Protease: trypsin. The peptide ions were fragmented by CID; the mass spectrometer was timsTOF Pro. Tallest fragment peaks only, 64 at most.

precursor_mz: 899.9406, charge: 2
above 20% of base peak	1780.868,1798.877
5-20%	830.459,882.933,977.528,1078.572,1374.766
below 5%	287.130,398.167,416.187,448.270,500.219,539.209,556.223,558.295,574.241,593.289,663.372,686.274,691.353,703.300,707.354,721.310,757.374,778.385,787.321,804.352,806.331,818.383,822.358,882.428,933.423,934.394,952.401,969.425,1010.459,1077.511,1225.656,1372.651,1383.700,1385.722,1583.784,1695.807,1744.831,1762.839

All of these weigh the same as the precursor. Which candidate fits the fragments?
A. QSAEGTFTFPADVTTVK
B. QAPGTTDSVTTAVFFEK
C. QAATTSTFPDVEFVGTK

Choice A, QSAEGTFTFPADVTTVK.

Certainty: 99%
Ion assignments:
287.130 b3+
398.167 b4-H2O+
448.270 y4+
556.223 b6-H2O+
574.241 b6+
703.300 b7-H2O+
721.310 b7+
804.352 b8-H2O+
822.358 b8+
830.459 y8+
952.401 b9-NH3+
969.425 b9+
977.528 y9+
1078.572 y10+
1225.656 y11+
1383.700 y13+
1583.784 y15+
1798.877 parent+